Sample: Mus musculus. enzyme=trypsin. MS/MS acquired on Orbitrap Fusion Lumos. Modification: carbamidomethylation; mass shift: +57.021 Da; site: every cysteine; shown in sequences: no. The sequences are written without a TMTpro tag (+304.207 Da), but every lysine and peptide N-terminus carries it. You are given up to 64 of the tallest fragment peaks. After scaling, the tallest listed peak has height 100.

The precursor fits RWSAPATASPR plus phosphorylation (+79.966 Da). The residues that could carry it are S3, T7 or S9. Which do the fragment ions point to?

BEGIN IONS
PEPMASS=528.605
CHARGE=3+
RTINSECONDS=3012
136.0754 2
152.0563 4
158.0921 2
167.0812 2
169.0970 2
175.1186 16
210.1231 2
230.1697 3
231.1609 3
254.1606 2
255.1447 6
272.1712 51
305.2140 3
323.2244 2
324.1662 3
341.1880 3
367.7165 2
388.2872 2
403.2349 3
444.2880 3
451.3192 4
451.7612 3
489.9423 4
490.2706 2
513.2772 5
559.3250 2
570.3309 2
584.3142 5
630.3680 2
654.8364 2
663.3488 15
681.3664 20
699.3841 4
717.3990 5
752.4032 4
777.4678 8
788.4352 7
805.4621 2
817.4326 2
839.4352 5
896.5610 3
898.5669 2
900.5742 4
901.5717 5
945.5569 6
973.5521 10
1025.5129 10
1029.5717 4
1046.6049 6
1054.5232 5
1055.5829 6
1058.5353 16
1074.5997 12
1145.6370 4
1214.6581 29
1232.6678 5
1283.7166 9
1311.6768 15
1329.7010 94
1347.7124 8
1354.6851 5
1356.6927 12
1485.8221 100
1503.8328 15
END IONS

The site is S9, and the peptide is written RWSAPATAS[Phospho]PR. Checked against b7 at 1074.5997 and b8 at 1145.6370: S9 fits, no fit for T7. ion(s): b6 at 973.5521, b7 at 1074.5997 and b8 at 1145.6370 | fits: S9 | does not fit: S3.

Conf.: 0.99
Fragment annotation: 175.12 = y1, 272.17 = y2, 231.16 = b1^2, 367.72 = b3^2, 805.46 = b4, 403.23 = b4^2, 451.76 = b5^2, 973.55 = b6, 1074.60 = b7, 1145.64 = b8, 158.09 = y1-NH3, 254.16 = y2-H2O, 255.14 = y2-NH3, 513.28 = y5-H3PO4, 584.31 = y6-H3PO4, 681.37 = y7-H3PO4, 752.40 = y8-H3PO4, 839.44 = y9-H3PO4, 1025.51 = y10-H3PO4, 630.37 = b2-NH3, 717.40 = b3-NH3, 788.44 = b4-NH3, 1214.66 = b9-H3PO4, 777.47 = a4, 945.56 = a6, 1046.60 = a7, 305.21 = intact tag